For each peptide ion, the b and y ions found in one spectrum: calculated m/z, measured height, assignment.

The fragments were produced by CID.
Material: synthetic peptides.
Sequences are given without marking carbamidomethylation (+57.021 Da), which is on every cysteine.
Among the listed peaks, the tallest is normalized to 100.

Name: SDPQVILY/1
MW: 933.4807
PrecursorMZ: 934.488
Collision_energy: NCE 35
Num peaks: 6
300.119 6 b3
428.178 12 b4
527.246 31 b5
635.376 1 y5
640.330 59 b6
753.414 100 b7

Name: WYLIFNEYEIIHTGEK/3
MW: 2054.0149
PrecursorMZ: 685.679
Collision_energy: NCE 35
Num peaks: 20
276.155 1 y2
333.177 3 y3
342.687 2 y6 2+
350.150 9 b2
434.225 2 y4
463.234 7 b3
463.751 2 y8 2+
545.282 6 y9 2+
571.283 4 y5
576.318 4 b4
666.825 12 y11 2+
740.359 29 y12 2+
797.452 38 y7
811.406 2 b12 2+
853.443 100 y14 2+
861.930 2 b13 2+
890.441 11 b14 2+
926.494 3 y8
934.975 17 y15 2+
954.962 2 b15 2+

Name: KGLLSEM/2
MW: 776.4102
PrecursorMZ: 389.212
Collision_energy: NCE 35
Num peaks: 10
150.058 42 y1
279.101 7 y2
299.208 6 b3
314.687 2 b6 2+
366.133 43 y3
412.292 63 b4
479.217 6 y4
499.324 19 b5
592.301 1 y5
628.366 100 b6

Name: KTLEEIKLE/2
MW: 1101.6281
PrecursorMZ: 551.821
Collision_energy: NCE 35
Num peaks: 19
230.150 6 b2
261.145 56 y2
301.163 76 b5 2+
343.234 6 b3
389.239 41 y3
421.753 6 b7 2+
437.250 3 y7 2+
472.277 18 b4
478.295 88 b8 2+
487.774 21 y8 2+
502.324 41 y4
601.319 32 b5
631.366 24 y5
714.403 65 b6
760.409 24 y6
842.498 100 b7
873.493 41 y7
955.582 15 b8
974.540 82 y8

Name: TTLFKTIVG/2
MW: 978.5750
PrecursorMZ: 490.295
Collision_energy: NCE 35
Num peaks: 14
175.108 18 y2
203.103 26 b2
316.187 4 b3
389.239 30 y4
403.245 8 b7 2+
439.771 12 y8 2+
452.779 62 b8 2+
463.255 18 b4
517.334 16 y5
591.350 6 b5
664.403 54 y6
777.487 100 y7
805.482 44 b7
904.550 2 b8

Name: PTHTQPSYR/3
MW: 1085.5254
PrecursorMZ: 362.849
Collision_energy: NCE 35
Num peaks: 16
175.119 2 y1
219.111 9 b4 2+
261.637 81 y4 2+
283.140 54 b5 2+
331.666 2 b6 2+
336.167 7 b3
338.182 6 y2
375.182 1 b7 2+
376.190 4 y6 2+
425.214 10 y3
437.214 5 b4
444.720 2 y7 2+
456.714 13 b8 2+
495.244 10 y8 2+
522.267 100 y4
565.273 9 b5

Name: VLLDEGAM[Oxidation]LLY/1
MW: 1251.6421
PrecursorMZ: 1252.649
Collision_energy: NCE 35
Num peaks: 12
555.285 3 y4
570.313 2 b5
627.335 2 b6
683.343 4 y6
698.372 8 b7
812.386 13 y7
845.407 30 b8
927.413 34 y8
958.491 65 b9
1040.497 30 y9
1071.575 100 b10
1153.581 4 y10